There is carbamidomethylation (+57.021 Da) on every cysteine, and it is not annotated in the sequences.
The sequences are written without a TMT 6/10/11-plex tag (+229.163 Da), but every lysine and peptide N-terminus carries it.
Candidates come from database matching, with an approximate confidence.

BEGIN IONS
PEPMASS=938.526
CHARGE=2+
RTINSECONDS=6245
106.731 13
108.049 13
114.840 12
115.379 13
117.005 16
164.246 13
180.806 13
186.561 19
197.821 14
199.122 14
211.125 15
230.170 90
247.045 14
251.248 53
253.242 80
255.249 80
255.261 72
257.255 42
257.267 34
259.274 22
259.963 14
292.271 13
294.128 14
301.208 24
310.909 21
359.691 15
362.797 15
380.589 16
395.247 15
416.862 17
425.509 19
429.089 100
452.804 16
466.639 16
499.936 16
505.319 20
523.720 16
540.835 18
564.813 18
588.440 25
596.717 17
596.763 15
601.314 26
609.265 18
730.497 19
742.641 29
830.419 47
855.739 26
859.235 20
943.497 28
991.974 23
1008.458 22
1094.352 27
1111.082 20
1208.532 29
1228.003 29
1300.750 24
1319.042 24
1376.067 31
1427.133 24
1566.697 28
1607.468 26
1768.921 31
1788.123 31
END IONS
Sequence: AGQDTQLITVDEK
Match probability: 0.90
Modifications: only the fixed ones; Calculated monoisotopic mass: 1875.0355 Da; From protein: NADH dehydrogenase [ubiquinone] iron-sulfur protein 4, mitochondrial (A0A3Q2G3K4); Protein positions: 41-53; Species: Cyprinodon variegatus; Observed mass: 1875.037 Da; Residues whose order the peaks leave open: G2-D4, T5-Q6, I8-D11, E12-K13
Fragment matches: 230.170 is cleaved tag, 830.419 is b6, 943.497 is b7, 601.314 is b4, 301.208 is b1, 505.319 is y2

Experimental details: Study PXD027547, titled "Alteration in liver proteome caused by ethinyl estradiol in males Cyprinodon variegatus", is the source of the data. The sample analysed here came from Cyprinodon variegatus. Experimental condition: run type: fraction series; material: liver; sex: male; TMT mix: 5 ethinyl estradiol 100 ng/L pools and 5 solvent control (DMSO) pools; time: 7 days exposure. Enzyme: trypsin. For these measurements the instrument was LTQ Orbitrap Elite.